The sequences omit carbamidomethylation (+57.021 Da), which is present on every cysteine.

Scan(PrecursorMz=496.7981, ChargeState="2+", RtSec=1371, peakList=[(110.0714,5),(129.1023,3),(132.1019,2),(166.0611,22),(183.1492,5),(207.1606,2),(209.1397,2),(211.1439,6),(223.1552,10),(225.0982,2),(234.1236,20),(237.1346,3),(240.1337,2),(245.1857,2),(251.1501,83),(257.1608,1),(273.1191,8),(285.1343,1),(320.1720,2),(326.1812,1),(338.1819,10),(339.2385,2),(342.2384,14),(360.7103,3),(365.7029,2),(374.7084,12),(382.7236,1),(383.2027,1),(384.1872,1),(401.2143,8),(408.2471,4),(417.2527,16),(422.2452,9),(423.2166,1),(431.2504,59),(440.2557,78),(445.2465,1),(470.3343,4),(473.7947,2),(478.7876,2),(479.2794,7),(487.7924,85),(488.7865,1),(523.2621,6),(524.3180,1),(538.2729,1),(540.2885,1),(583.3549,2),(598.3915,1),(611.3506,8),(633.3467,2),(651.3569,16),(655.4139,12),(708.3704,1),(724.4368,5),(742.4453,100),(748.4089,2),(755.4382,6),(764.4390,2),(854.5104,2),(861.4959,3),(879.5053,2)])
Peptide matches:
- IHSGQKPIL (prob. 99%)
Mods: none
Formula: C45H77N13O12
Calculated mass: 991.5815 Da
Order not shown by the fragments: none
What each peak is:
mz,ion
110.0714,imm(H)
132.1019,y1
183.1492,int(PI-CO)
211.1439,int(PI)
223.1552,a2
225.0982,int(HS)
245.1857,y2
251.1501,b2
257.1608,int(QK)
273.1191,int(SGQ)
320.1720,b3-H2O
326.1812,b6++
338.1819,b3
339.2385,int(KPI)
342.2384,y3
365.7029,b7-H2O++
374.7084,b7++
401.2143,int(SGQK)
422.2452,b8-H2O++
431.2504,b8++
440.2557,y8++
470.3343,y4
487.7924,parent-H2O++
523.2621,b5
598.3915,y5
633.3467,b6-H2O
651.3569,b6
655.4139,y6
724.4368,y7-H2O
742.4453,y7
748.4089,b7
861.4959,b8
879.5053,y8

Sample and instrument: Experimental condition: run type: standard. Fragmentation | HCD. Material: synthetic peptides.